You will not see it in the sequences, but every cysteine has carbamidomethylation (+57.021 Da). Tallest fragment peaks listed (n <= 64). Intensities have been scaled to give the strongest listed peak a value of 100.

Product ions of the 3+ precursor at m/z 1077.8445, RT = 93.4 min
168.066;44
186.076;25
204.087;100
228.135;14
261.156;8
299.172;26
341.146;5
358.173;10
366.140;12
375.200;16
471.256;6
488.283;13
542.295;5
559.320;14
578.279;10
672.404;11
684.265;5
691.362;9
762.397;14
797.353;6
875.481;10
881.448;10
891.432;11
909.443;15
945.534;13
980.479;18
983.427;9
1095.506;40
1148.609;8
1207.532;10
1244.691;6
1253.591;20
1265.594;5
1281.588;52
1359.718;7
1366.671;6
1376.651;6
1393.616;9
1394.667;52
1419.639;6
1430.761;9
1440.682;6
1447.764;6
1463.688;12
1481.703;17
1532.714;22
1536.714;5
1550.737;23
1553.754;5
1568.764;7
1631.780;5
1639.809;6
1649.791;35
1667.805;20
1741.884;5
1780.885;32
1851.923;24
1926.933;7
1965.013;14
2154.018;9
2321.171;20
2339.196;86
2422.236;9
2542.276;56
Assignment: LNALGESSHADWISSVLALNN(HexNAc2Hex3)K
Probability: 90%
PTMs: an N-glycan of composition HexNAc2Hex3 on N21
Chemical formula: C136H219N31O59
Theoretical neutral mass: 3230.5089 Da
Backbone bonds with an ion: 14 of 21
Measured neutral mass: 3230.512 Da
Order not fixed by the main ion series: L1-N2, L4-E6, S7-H9, S15-V16, N21-K22
Annotated peaks: 168.066 HexNAc-2H2O | 186.076 HexNAc-H2O | 204.087 HexNAc | 228.135 b2 | 261.156 y2 | 299.172 b3 | 358.173 y3-NH3 | 366.140 HexHexNAc | 375.200 y3 | 471.256 y4-NH3 | 488.283 y4 | 542.295 y5-NH3 | 559.320 y5 | 672.404 y6 | 881.448 a9 | 891.432 b9-H2O | 909.443 b9 | 945.534 y9 | 980.479 b10 | 1095.506 b11 | 1244.691 y11 | 1253.591 a12 | 1281.588 b12 | 1359.718 y12 | 1366.671 a13 | 1376.651 b13-H2O | 1394.667 b13 | 1430.761 y13 | 1463.688 b14-H2O | 1481.703 b14 | 1550.737 b15-H2O | 1639.809 a16 | 1649.791 b16-H2O | 1667.805 b16 | 1741.884 y16 | 1780.885 b17 | 1851.923 b18 | 1965.013 b19 | 2339.196 Y0 | 2542.276 Y1

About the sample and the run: Cleaved with trypsin. Acquisition instrument: Orbitrap Fusion Lumos.